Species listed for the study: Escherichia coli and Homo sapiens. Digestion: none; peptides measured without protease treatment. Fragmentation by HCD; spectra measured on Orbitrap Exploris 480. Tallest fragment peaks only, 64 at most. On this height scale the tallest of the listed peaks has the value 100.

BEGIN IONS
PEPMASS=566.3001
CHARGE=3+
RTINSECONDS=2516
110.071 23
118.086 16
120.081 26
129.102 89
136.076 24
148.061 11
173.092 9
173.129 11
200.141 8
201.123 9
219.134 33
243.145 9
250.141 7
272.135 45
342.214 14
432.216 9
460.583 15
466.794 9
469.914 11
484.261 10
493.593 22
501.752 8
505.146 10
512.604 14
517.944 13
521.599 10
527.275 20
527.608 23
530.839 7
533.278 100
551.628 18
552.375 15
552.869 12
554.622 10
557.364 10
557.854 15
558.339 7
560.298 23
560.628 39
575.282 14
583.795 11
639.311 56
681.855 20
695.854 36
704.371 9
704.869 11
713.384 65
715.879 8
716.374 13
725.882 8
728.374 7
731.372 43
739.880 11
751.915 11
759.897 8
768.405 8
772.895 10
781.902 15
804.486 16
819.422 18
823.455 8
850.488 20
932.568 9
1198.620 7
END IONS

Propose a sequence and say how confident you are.
RDARSYNRFQIATV - very high, 99%

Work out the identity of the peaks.
118.086: y1; 219.134: y2; 1198.620: y10; 713.384: y12++; 272.135: b2; 250.141: b4++; 432.216: b7++; 583.795: b9++; 704.371: b11++; 739.880: b12++; 201.123: y2-H2O; 704.869: y12-NH3++; 501.752: b8-NH3++; 575.282: b9-NH3++; 639.311: b10-NH3++; 695.854: b11-NH3++; 781.902: b13-NH3++; 560.298: prec-H2O+++; 560.628: prec-NH3+++; 173.092: int(AT); 120.081: F immonium; 136.076: Y immonium

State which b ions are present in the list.
b2, b4, b7, b9, b11 and b12.

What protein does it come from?
Proteasome subunit beta type-4 (PSMB4, P28070, Homo sapiens), residues 224 to 237.

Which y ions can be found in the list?
y1, y2, y10 and y12.